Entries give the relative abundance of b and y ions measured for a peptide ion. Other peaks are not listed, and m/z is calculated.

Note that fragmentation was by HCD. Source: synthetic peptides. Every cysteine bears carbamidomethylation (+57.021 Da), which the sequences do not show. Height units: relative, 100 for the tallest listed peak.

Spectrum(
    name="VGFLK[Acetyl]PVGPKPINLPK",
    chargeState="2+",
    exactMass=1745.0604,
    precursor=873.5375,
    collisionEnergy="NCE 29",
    mzs=np.array([147.1128, 244.1656, 304.1656, 357.2496, 417.2496, 471.2926, 580.3635, 587.3552, 665.4163, 681.4294, 684.4079, 695.4163, 721.9583, 783.4763, 795.4925, 824.0032, 840.4978, 906.5771, 963.5986, 1062.6670, 1159.7197, 1329.8253, 1389.8253, 1502.9093]),
    intensities=np.array([4.0, 33.0, 21.0, 3.0, 13.0, 3.0, 17.0, 20.0, 15.0, 10.0, 2.0, 2.0, 4.0, 4.0, 4.0, 4.0, 3.0, 9.0, 17.0, 5.0, 100.0, 8.0, 3.0, 10.0]),
    annotation=["y1", "y2", "b3", "y3", "b4", "y4", "y11^2", "b5", "y12^2", "y6", "b6", "b13^2", "y13^2", "b7", "y14^2", "y15^2", "b8", "y8", "y9", "y10", "y11", "y12", "b13", "b14"]
)

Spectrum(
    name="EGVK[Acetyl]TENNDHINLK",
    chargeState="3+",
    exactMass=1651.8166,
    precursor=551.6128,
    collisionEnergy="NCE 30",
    mzs=np.array([147.1128, 187.0713, 244.1656, 260.1969, 286.1397, 312.6950, 374.2398, 427.2299, 456.2453, 484.2514, 487.3239, 548.7727, 599.2966, 624.3828, 684.3493, 733.8835, 739.4097, 762.3943, 853.4526, 967.4955, 1096.5382, 1197.5858]),
    intensities=np.array([10.0, 8.0, 3.0, 5.0, 1.0, 3.0, 11.0, 4.0, 1.0, 18.0, 7.0, 23.0, 100.0, 8.0, 44.0, 3.0, 5.0, 3.0, 5.0, 9.0, 4.0, 4.0]),
    annotation=["y1", "b2", "y4^2", "y2", "b3", "y5^2", "y3", "y7^2", "b4", "y8^2", "y4", "y9^2", "y10^2", "y5", "y11^2", "y12^2", "y6", "y13^2", "y7", "y8", "y9", "y10"]
)

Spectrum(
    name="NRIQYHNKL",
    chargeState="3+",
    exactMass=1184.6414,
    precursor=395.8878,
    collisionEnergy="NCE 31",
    mzs=np.array([132.1019, 256.1530, 260.1969, 271.1513, 374.2398, 384.2354, 406.7117, 463.7332, 511.2987, 512.2939, 675.3573, 812.4162]),
    intensities=np.array([33.0, 15.0, 11.0, 100.0, 16.0, 38.0, 34.0, 50.0, 26.0, 96.0, 76.0, 34.0]),
    annotation=["y1", "y4^2", "y2", "b2", "y3", "b3", "b6^2", "b7^2", "y4", "b4", "b5", "b6"]
)

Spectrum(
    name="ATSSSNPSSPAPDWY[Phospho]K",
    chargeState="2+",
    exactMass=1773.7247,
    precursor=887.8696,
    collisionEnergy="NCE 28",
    mzs=np.array([147.1128, 173.0921, 260.1241, 347.1561, 390.1425, 548.2311, 576.2218, 614.2578, 645.2839, 671.2792, 691.2487, 732.3159, 788.3015, 801.8272, 819.3479, 859.3386, 956.3914, 987.4378, 1043.4233, 1130.4554, 1227.5082, 1341.5511, 1428.5831, 1515.6151]),
    intensities=np.array([4.0, 5.0, 1.0, 4.0, 15.0, 9.0, 12.0, 19.0, 4.0, 1.0, 2.0, 1.0, 60.0, 1.0, 4.0, 6.0, 65.0, 5.0, 23.0, 15.0, 100.0, 8.0, 9.0, 2.0]),
    annotation=["y1", "b2", "b3", "b4", "y2", "b6", "y3", "y10^2", "b7", "y11^2", "y4", "b8", "y5", "y14^2", "b9", "y6", "y7", "b11", "y8", "y9", "y10", "y11", "y12", "y13"]
)